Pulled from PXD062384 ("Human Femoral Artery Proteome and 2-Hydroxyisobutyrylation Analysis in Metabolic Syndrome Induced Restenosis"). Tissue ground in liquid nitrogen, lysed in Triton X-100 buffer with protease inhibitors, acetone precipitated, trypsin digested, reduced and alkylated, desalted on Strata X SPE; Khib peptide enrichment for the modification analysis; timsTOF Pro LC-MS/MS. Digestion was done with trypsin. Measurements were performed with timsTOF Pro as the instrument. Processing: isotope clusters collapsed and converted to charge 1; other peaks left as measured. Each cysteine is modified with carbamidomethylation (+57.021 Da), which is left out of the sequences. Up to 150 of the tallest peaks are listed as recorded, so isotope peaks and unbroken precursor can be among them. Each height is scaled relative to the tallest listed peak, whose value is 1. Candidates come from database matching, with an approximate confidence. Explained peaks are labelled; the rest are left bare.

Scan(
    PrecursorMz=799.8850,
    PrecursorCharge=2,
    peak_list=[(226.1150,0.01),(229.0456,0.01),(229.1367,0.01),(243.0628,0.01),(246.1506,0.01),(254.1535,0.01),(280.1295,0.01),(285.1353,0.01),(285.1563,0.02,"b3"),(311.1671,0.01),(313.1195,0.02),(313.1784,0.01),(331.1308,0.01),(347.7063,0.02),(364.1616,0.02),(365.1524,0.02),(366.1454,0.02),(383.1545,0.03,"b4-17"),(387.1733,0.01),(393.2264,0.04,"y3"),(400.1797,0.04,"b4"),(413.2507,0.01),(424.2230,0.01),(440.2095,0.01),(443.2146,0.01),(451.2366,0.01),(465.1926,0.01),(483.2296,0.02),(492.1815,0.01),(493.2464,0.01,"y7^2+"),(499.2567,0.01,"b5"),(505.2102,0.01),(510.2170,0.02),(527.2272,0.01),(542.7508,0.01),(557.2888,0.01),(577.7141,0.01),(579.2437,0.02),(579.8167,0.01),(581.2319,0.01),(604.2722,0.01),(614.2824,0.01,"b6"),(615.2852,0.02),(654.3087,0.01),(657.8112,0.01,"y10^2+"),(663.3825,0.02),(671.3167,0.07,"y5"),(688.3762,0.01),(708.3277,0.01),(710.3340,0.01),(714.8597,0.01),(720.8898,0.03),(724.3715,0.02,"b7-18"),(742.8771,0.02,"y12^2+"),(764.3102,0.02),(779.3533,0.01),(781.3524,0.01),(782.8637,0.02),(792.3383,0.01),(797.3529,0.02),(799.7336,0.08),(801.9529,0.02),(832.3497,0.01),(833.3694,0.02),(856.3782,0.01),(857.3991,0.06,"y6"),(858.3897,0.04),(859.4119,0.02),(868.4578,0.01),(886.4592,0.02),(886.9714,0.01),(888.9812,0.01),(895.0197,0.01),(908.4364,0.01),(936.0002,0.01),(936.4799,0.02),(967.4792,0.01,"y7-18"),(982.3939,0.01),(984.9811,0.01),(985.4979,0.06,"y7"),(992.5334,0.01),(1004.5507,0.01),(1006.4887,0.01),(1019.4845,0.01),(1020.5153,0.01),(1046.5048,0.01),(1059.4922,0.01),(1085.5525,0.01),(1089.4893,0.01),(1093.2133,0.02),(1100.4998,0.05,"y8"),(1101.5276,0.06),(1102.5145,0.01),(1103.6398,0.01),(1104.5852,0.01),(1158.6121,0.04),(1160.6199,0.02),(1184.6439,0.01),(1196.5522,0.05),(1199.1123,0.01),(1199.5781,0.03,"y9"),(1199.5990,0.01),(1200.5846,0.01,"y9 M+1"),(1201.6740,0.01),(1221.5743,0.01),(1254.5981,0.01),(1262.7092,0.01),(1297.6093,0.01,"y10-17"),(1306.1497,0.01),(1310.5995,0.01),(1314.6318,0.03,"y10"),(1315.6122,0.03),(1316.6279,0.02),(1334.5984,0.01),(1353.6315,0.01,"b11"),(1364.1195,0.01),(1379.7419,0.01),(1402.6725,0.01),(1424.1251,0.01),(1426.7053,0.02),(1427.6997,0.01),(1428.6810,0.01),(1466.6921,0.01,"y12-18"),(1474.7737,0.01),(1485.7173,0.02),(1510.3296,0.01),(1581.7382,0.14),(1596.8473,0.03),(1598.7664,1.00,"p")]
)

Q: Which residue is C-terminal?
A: R (arginine).

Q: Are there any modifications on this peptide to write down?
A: No, nothing to report.

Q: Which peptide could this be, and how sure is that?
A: NGIDVDKWDYFAR
Confidence: 0.99

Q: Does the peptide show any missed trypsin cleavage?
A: The chain stayed uncut after K7, which makes 1.